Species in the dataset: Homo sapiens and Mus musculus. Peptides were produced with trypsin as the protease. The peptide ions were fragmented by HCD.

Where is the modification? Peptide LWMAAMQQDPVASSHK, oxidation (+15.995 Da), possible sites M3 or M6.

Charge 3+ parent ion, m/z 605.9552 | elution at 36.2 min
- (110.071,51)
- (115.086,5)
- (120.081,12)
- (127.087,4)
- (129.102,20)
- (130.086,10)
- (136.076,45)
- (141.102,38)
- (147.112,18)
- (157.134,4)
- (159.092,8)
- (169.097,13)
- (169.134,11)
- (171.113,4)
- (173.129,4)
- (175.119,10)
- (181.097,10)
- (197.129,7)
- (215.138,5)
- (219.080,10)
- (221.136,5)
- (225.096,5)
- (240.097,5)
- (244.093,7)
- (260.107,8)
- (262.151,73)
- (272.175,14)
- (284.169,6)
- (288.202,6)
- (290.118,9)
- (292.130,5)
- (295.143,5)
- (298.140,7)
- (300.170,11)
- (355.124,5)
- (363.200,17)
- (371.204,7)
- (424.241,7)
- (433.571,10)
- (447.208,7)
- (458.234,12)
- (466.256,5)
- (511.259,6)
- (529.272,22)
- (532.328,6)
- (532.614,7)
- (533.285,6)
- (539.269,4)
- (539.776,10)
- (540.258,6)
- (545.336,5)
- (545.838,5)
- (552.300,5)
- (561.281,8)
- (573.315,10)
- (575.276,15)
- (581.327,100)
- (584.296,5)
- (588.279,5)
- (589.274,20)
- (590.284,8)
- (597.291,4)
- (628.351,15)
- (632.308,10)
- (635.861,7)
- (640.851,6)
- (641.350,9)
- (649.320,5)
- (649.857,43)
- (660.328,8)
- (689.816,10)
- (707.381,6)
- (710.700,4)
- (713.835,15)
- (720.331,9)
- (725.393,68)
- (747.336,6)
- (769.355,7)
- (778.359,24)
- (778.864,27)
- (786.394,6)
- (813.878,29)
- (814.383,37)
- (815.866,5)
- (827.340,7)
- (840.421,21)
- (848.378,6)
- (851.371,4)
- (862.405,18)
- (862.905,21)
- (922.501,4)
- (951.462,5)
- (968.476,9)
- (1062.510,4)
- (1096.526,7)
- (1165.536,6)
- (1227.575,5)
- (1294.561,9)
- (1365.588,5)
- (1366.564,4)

The modification is placed on M3, which gives LWM[+15.9949]AAMQQDPVASSHK. Localization to M3 is in line with b3 at 447.208, b5 at 589.274 and y11 at 1227.575; localization to M6 is not.

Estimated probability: 99%
Ion assignments: 110.071 imm H; 129.102 y1-H2O; 130.086 y1-NH3; 147.112 y1; 159.092 imm W; 272.175 a2; 284.169 y2; 290.118 M[+15.9949]AA internal; 300.170 b2; 363.200 y7^2+; 371.204 y3; 447.208 b3; 458.234 y4; 511.259 y5-H2O; 529.272 y5; 540.258 y10-NH3^2+; 561.281 a5; 589.274 b5; 707.381 y7-H2O; 725.393 y7; 840.421 y8; 848.378 b7; 951.462 y9-NH3; 968.476 y9; 1096.526 y10; 1227.575 y11